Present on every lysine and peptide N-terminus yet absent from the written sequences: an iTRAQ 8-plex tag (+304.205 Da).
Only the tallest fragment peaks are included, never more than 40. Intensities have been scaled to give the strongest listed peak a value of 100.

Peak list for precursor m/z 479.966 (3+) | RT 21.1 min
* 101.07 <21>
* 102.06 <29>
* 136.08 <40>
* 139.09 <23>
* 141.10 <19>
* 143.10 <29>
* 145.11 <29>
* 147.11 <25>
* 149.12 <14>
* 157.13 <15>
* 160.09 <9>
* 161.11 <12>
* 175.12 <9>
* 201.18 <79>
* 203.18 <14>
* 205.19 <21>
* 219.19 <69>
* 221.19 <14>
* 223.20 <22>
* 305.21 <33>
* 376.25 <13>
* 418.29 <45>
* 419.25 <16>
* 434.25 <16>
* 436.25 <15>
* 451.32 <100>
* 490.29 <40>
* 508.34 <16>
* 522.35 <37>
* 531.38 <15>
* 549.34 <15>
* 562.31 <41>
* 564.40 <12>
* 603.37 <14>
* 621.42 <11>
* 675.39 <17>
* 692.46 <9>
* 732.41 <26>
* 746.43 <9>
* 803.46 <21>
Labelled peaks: y1 +K at 451.32, y2 +L at 564.40, y3 +G at 621.42, y4 +A at 692.46, b1 +E at 434.25, b2 +Q at 562.31, b3 +L at 675.39, b4 +A at 746.43, imm. Q at 101.07, imm. E at 102.06, cleaved tag at 305.21
First choice: EQLAAGLK
Estimated probability: 99%
Modifications: only the fixed ones | Molecular formula: C50[13C]14H112N16[15N]2O18 | Calculated mass: 1436.8812 Da | Cleavages seen: 7 of 7 | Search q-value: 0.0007 | Measured neutral mass: 1436.876 Da

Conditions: The biological material was derived from Acanthochromis polyacanthus. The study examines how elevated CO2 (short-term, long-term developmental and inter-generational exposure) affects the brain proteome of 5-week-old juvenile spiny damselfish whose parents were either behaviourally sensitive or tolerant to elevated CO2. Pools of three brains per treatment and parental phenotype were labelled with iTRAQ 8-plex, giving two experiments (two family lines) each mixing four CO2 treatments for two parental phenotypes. Recorded for this sample: material: whole brain; time: juvenile, 5 weeks old; extract: protein, tryptic peptides, SCX fractionated; mixed channels: control and elevated CO2 (short-term, long-term, inter-generational) for sensitive and tolerant parental phenotypes. The peptides come from proteins digested with trypsin. The measurements were made on Q Exactive HF.